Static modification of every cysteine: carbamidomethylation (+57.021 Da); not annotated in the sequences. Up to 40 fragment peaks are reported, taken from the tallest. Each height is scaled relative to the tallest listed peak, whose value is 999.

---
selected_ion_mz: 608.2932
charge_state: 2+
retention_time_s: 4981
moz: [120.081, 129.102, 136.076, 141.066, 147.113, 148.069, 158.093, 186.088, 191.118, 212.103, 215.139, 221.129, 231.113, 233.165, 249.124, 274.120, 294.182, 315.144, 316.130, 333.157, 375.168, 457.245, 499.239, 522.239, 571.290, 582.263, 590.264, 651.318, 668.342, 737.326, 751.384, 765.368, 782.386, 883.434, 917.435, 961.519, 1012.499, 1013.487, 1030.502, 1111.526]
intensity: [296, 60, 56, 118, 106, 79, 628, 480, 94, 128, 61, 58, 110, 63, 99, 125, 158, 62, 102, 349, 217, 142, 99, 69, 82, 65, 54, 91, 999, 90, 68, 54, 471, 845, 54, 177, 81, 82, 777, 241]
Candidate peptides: {"NAFTNPNYFK": 0.99}
Mass error: -0.1 ppm | Explained intensity: 81% | Backbone bonds with an ion: 8 of 9 | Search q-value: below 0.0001 | Measured neutral mass: 1214.572 Da | Residues the ladder does not order: N1-A2
Marked peaks:
y5	668.342
y7	883.434
y8	1030.502
a2	158.093
b2	186.088
y6	782.386
b3	333.157
immonium F	120.081
int PNY	375.168
y2	294.182
y3	457.245
int NP	212.103
int FT-H2O	231.113
y1	147.113
b3-NH3	316.130
int FT	249.124
y5-NH3	651.318
y4	571.290
y8-H2O	1012.499
int PNYF	522.239
b3-H2O	315.144
y1-H2O	129.102
int FT-CO	221.129
immonium Y	136.076

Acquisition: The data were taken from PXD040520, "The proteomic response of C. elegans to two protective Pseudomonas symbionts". Species of origin: Caenorhabditis elegans. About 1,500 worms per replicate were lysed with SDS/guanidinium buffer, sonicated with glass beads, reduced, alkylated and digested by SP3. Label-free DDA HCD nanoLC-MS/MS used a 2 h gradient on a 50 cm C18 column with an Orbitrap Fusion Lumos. Sample details: material: whole body; genotype: wild type; treatment: Escherichia coli OP50 (control); time: 12 h post L4 (young adult); medium: peptone-free medium plates. The protease here was trypsin. Tandem mass spectra were obtained on Orbitrap Fusion Lumos by means of HCD fragmentation.